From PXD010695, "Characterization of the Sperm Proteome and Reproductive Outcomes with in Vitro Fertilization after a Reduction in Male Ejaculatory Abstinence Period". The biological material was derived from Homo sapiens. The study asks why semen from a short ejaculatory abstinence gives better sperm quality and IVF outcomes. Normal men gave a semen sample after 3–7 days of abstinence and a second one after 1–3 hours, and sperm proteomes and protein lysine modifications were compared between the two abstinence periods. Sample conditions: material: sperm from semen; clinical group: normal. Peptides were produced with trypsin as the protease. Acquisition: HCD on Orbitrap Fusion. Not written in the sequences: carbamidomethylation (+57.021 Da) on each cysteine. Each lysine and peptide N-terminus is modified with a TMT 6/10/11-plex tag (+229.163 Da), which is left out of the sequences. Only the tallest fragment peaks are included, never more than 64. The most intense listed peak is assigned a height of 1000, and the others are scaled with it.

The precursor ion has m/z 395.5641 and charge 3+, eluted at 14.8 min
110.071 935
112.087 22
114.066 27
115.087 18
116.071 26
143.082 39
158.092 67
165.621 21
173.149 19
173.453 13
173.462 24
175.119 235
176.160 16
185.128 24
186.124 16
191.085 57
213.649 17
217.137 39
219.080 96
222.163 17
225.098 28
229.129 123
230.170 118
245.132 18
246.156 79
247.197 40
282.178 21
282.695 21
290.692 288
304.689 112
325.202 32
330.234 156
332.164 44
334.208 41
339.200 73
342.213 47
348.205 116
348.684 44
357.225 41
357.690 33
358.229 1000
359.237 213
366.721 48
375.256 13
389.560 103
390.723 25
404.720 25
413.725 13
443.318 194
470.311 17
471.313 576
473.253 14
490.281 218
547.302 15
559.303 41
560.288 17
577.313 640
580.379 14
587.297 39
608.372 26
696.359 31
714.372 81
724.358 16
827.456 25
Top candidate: QIHSMIAR (99%)
Modified residues: only the fixed ones
Formula: C48[13C]4H90N15[15N]O13S
Precursor error: +0.5 ppm
Explained intensity: 86%
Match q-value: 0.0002
Taxon: Homo sapiens
Observed mass: 1183.670 Da
Order taken from the database: none
Ion assignments: y1 175.12, y2 246.16, y3 359.24, y4 490.28, y5 577.31, y6 714.37, y6 2+ 357.69, y7 827.46, b1 358.23, b2 471.31, b3 608.37, b3 2+ 304.69, b4 2+ 348.21, b5 2+ 413.73, y1-NH3 158.09, y2-NH3 229.13, y3-NH3 342.21, y4-NH3 473.25, y5-H2O 559.30, y5-NH3 560.29, y6-H2O 696.36, y6-H2O 2+ 348.68, b4-H2O 2+ 339.20, b5-H2O 2+ 404.72, a1 330.23, a2 443.32, a3 580.38, prec-H2O 3+ 389.56, internal IA 185.13, internal SM-CO 191.09, internal MI-CO 217.14, internal SM 219.08, internal HS 225.10, internal MI 245.13, internal SMI 332.16, imm H 110.07, imm R-NH3 112.09, cleaved tag 230.17